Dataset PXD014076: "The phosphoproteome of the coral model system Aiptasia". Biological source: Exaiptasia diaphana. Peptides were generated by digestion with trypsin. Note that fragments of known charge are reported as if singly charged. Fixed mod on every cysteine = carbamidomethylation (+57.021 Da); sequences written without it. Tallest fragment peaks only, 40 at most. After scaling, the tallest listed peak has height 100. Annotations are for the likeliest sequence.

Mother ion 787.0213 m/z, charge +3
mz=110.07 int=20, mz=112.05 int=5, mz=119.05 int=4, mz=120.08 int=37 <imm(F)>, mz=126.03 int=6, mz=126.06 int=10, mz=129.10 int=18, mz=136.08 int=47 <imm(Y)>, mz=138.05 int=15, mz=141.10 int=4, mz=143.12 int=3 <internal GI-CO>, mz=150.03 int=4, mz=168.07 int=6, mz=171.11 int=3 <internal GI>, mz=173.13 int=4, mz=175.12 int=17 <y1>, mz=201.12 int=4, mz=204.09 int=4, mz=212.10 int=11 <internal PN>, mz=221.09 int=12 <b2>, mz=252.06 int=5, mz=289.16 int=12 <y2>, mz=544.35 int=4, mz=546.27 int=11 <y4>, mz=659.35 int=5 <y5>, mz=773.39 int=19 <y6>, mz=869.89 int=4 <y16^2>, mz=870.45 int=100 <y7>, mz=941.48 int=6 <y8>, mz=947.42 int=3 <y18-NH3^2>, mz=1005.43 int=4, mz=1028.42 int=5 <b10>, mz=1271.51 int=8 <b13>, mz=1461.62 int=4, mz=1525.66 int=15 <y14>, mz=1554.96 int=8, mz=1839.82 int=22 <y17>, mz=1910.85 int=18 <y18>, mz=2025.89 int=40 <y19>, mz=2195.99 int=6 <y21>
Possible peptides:
  YGIDATNVGDEGGFAPNIQENR + a sodium ion in place of a proton (+21.982 Da) (site open) | high, 90%